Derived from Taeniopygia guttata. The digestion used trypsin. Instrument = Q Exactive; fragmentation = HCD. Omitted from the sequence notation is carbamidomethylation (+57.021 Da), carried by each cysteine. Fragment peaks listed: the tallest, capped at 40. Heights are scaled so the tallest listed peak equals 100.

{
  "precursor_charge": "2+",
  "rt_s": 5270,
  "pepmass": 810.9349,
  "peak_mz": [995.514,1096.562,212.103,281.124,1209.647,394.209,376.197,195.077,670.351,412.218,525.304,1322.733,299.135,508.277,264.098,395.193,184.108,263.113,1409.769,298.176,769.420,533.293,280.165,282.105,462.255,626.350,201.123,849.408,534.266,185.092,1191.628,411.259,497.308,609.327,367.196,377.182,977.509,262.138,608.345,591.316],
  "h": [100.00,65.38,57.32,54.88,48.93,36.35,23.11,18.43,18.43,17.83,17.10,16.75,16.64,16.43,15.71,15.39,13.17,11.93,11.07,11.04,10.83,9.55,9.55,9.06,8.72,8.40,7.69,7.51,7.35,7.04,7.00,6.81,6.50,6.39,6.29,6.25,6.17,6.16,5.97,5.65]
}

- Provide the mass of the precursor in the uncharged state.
  That works out to 1619.855 Da: (m/z − 1.00728) × 2.

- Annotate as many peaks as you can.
  a2+ = 184.108 | internal PS = 185.092 | b2-NH3+ = 195.077 | internal SL = 201.123 | b2+ = 212.103 | y2+ = 262.138 | internal PSL-H2O = 280.165 | b3-H2O+ = 281.124 | b3-NH3+ = 282.105 | internal PSL = 298.176 | b3+ = 299.135 | b4-H2O+ = 394.209 | b4-NH3+ = 395.193 | internal PSLL = 411.259 | b4+ = 412.218 | y4+ = 462.255 | a5+ = 497.308 | b5-NH3+ = 508.277 | b5+ = 525.304 | y5+ = 533.293 | internal PEVHA = 534.266 | b6-H2O+ = 608.345 | b6-NH3+ = 609.327 | b6+ = 626.350 | y6+ = 670.351 | y7+ = 769.420 | y9-H2O+ = 977.509 | y9+ = 995.514 | y10+ = 1096.562 | y11-H2O+ = 1191.628 | y11+ = 1209.647 | y12+ = 1322.733 | y13+ = 1409.769

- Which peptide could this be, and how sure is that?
  NPSLLTPEVHASLDK
Est. probability: 0.99
Alternatives: n/a

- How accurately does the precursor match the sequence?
  Theory gives m/z 810.9332; the error is then +2.1 ppm.

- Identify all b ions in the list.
  b2, b3, b4, b5 and b6.

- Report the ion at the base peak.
  That's y9+ at m/z 995.514, in other words the last 9 residues (PEVHASLDK), charge 1+.

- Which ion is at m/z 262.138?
  The peak at m/z 262.138 is y2+: the last 2 residues (DK), charge 1+.